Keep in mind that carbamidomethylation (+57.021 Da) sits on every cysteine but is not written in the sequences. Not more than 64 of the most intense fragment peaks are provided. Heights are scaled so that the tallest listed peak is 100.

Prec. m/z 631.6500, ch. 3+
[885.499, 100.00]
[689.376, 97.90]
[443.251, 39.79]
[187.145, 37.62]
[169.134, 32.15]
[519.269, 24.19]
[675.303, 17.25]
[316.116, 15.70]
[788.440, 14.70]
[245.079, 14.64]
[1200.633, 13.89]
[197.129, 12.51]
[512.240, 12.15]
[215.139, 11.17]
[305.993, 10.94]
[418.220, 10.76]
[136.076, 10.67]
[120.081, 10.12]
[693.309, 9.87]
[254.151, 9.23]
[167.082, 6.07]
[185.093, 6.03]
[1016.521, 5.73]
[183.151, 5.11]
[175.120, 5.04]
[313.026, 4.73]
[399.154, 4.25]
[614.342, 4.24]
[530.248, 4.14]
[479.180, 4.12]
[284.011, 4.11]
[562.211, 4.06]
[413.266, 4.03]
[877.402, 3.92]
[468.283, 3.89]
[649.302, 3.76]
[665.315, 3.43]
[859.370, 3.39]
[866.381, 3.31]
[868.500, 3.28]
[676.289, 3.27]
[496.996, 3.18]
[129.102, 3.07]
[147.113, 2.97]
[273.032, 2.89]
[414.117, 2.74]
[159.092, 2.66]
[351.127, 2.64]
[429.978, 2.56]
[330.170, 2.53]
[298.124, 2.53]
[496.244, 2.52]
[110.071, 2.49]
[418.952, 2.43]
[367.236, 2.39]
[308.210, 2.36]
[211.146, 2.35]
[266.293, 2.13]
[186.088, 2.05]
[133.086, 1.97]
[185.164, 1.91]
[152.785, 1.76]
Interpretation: TIDEAYPSMPVGITGWR
Confidence in the match: almost certain, 99%
Mods: none; Formula: C85H129N21O26S; Calculated mass: 1891.9138 Da; Matched intensity: 77%; Measured neutral mass: 1891.928 Da
Peaks accounted for: 175.12 (y1), 418.22 (y3), 519.27 (y4), 689.38 (y6), 788.44 (y7), 885.50 (y8), 443.25 (y8^2), 1200.63 (y11), 215.14 (b2), 330.17 (b3), 530.25 (b5), 693.31 (b6), 877.40 (b8), 614.34 (y5-18), 197.13 (b2-18), 512.24 (b5-18), 675.30 (b6-18), 187.15 (a2), 665.32 (a6), 167.08 (int. PS-18), 185.09 (int. PS), 245.08 (int. DE), 254.15 (int. PVG), 316.12 (int. DEA), 367.24 (int. PVGI), 468.28 (int. PVGIT), 479.18 (int. DEAY), 136.08 (immonium Y), 159.09 (immonium W)

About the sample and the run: Sample origin: Homo sapiens. The digestion used trypsin. Acquired with HCD fragmentation.